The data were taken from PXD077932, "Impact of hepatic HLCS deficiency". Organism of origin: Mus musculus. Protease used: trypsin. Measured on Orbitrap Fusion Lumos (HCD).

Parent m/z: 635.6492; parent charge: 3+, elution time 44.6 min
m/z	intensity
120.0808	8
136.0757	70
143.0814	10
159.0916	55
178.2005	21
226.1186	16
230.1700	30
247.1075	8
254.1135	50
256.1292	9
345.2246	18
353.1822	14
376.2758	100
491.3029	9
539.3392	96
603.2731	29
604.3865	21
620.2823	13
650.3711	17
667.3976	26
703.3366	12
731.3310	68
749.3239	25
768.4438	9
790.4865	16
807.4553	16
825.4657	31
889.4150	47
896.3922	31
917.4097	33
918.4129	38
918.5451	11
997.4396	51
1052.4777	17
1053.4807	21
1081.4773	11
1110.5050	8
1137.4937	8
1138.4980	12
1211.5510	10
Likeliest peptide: TDRTEQWYGTQYK[TMT6plex] (confidence 0.99)
PTMs: a TMT 6/10/11-plex tag on K13 | Molecular formula: C82[13C]4H126N21[15N]O27 | Calculated mass: 1903.9267 Da | Error: -0.5 ppm | Bond coverage: 8 of 12 | Protein: Insulin-degrading enzyme (Ide, Q9JHR7) | Species: Mus musculus | Measured neutral mass: 1903.926 Da
Fragment matches:
* 376.2758 = y_1
* 539.3392 = y_2
* 667.3976 = y_3
* 768.4438 = y_4
* 825.4657 = y_5
* 603.2731 = b_5
* 731.3310 = b_6
* 917.4097 = b_7
* 1137.4937 = b_9
* 650.3711 = y_3-NH3
* 807.4553 = y_5-H2O
* 703.3366 = a_6
* 889.4150 = a_7
* 136.0757 = immonium Y
* 159.0916 = immonium W
* 230.1700 = whole tag
* 918.4129 = b_7 iso1